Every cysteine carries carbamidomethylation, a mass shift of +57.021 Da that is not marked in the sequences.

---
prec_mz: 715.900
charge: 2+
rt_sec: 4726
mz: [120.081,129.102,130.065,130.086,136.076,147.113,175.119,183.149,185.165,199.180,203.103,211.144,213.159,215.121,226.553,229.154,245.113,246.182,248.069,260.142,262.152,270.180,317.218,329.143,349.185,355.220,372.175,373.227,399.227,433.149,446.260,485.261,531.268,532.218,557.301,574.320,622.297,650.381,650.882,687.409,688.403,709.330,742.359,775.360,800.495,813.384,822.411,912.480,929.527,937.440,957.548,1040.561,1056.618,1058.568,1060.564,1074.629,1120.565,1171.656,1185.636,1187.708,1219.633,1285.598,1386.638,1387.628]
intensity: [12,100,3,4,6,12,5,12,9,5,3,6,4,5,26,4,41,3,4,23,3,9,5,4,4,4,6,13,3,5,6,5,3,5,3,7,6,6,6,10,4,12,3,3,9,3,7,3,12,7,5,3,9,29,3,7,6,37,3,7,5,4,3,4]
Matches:
#1 MKIEELIQEAVK, very strong
Modifications: none
Intensity explained: 53%
Cleavages seen: 11 of 11
Species: Fervidobacterium changbaicum
What each peak is: y1-H2O+ = 129.10 | y10+ = 1171.66 | y9+ = 1058.57 | b2+ = 260.14 | b3+ = 373.23 | y8+ = 929.53 | y1+ = 147.11 | y6+ = 687.41 | y7+ = 800.50 | y5+ = 574.32 | y11++ isotope = 650.88 | y4+ = 446.26 | y11++ = 650.38 | IEE internal = 372.18 | y3+ = 317.22 | IEEL internal = 485.26 | b3-H2O+ = 355.22 | y1-NH3+ = 130.09 | y2-NH3+ = 229.15 | QEA internal = 329.14 | y2+ = 246.18 | y5-NH3+ = 557.30 | y9-H2O+ = 1040.56 | b10+ = 1185.64

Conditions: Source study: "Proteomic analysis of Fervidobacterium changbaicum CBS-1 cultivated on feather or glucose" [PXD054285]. Organism of origin: Fervidobacterium changbaicum. Sample details: strain: CBS-1; genome: CP026721. Proteolytic enzyme: trypsin. Instrument of acquisition: Orbitrap Exploris 480.